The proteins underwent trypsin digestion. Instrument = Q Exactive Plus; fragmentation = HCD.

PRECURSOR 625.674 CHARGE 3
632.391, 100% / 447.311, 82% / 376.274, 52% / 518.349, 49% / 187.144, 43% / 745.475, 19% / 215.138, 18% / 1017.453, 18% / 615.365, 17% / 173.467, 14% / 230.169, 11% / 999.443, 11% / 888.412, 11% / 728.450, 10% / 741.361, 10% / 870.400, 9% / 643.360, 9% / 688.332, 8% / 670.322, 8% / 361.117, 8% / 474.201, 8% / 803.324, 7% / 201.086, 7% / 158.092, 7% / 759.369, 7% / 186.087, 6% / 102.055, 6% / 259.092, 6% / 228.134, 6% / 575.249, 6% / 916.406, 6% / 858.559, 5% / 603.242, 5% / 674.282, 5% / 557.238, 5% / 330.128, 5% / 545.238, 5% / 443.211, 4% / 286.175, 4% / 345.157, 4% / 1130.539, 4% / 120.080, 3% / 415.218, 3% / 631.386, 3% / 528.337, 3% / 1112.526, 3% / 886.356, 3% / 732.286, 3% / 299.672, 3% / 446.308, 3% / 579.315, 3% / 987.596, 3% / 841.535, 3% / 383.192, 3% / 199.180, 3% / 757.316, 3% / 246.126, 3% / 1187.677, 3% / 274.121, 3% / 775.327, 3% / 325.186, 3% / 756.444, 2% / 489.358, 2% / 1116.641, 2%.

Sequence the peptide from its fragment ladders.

The precursor is at m/z 625.674, its charge is 3+, and its neutral mass is 1874.000 Da.

y series, reading in from the C-terminus, initial value water plus a proton (19.018):
y1 376.274: +357.256 = K(+229.16)
y2 447.311: +71.037 = A
y3 518.349: +71.038 = A
y4 632.391: +114.042 = N
y5 745.475: +113.084 = L/I
y6 858.559: +113.084 = L/I
y7 987.596: +129.037 = E
y8 1116.641: +129.045 = E
y9 1187.677: +71.036 = A
From the final y ion to the full peptide (MH+): 687.33 = a stretch that the mass alone does not identify

b-ion series, N-terminus onward, starting at 1.007 (a proton):
b2 215.138: +214.131 = possibly L/I + T (order not shown)
b3 286.175: +71.037 = A
b4 415.218: +129.043 = E
b5 575.249: +160.031 = C(+57.02)
b6 688.332: +113.083 = L/I
b7 759.369: +71.037 = A
b8 888.412: +129.043 = E
b9 1017.453: +129.041 = E
b10 1130.539: +113.086 = L/I

The steps fix {214.131}AEC[+57.0215]LAEELLNAAK[+229.1629], where a mass stands for residues that they leave open. Mass does not tell L from I, so L stands for either.

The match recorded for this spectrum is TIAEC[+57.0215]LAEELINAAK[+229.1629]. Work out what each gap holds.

TI weighs 214.132, for the gap of 214.131.
Peptide mass: 1874.002 Da (calculated).

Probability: 0.99
Peak annotations:
mz,ion
102.055,E immonium
158.092,internal NA-CO
186.087,internal NA
187.144,a2
201.086,internal AE
215.138,b2
228.134,internal IN
230.169,tag ion
246.126,internal C[+57.0215]L-CO
259.092,internal EE
274.121,internal C[+57.0215]L
286.175,b3
330.128,internal AEE
345.157,internal C[+57.0215]LA
361.117,internal AEC[+57.0215]
376.274,y1
415.218,b4
443.211,internal LAEE
447.311,y2
474.201,internal IAEC[+57.0215]
518.349,y3
557.238,b5-H2O
575.249,b5
615.365,y4-NH3
632.391,y4
670.322,b6-H2O
688.332,b6
728.450,y5-NH3
741.361,b7-H2O
745.475,y5
759.369,b7
841.535,y6-NH3
858.559,y6
870.400,b8-H2O
888.412,b8
987.596,y7
999.443,b9-H2O
1017.453,b9
1112.526,b10-H2O
1116.641,y8
1130.539,b10
1187.677,y9